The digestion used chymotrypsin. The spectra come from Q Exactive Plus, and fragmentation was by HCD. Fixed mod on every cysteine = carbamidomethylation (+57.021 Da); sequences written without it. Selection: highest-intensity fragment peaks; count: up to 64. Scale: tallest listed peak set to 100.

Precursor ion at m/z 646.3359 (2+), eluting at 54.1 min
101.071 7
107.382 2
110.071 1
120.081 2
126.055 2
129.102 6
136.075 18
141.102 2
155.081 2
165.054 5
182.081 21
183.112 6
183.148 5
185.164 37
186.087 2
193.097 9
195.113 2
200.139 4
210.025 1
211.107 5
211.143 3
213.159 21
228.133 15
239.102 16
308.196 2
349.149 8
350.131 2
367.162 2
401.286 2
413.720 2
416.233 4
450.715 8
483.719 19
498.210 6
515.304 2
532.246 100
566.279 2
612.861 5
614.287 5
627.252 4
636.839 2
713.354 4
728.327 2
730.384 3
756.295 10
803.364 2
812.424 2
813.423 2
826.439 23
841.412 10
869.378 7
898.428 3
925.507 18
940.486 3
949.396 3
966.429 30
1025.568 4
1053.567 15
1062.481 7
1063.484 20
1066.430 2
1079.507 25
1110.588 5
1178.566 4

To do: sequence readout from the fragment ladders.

The 2+ precursor ion, m/z 646.3359, has neutral mass 1290.657 Da.

Beginning at water plus a proton (19.018), read the y ions from the C-terminus:
y1 182.081: +163.063 = Y
y2 239.102: +57.021 = G
y3 367.162: +128.060 = Q
y 966.429: +599.267 = unidentified residues
y 1079.507: +113.078 = L/I
y 1178.566: +99.059 = V
What is left from the last y ion to MH+: 113.10 = L/I

b ladder from the N-terminus, baseline proton = 1.007:
b2 213.159: +212.152 = maybe L/I + V; order not shown
b 826.439: +613.280 = unidentified residues
b 925.507: +99.068 = V
b 1053.567: +128.060 = Q
b 1110.588: +57.021 = G
Whole peptide (MH+, less water) minus the last b ion: 163.07 = Y

The complement of y 966.429 lies 500.20 from b 826.439: unidentified residues

So far the sequence reads LVL[500.20 Da]VQGY, with masses in place of the unread parts. L stands for leucine or isoleucine, which have the same mass.

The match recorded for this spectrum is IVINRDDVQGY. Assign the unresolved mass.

NRDD accounts for the 500.20 gap (calc. 500.198).
Its calculated mass is 1290.657 Da, and the precursor gives 1290.657.

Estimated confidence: 99%
Ion assignments:
m/z 101.071: immonium Q
m/z 136.075: immonium Y
m/z 182.081: y1
m/z 185.164: a2
m/z 186.087: internal-QG
m/z 200.139: internal-IN-CO
m/z 213.159: b2
m/z 228.133: internal-IN
m/z 239.102: y2
m/z 349.149: y3-H2O
m/z 350.131: y3-NH3
m/z 367.162: y3
m/z 413.720: b7²⁺
m/z 483.719: y8²⁺
m/z 826.439: b7
m/z 925.507: b8
m/z 949.396: y8-NH3
m/z 966.429: y8
m/z 1025.568: a9
m/z 1053.567: b9
m/z 1062.481: y9-NH3
m/z 1079.507: y9
m/z 1110.588: b10
m/z 1178.566: y10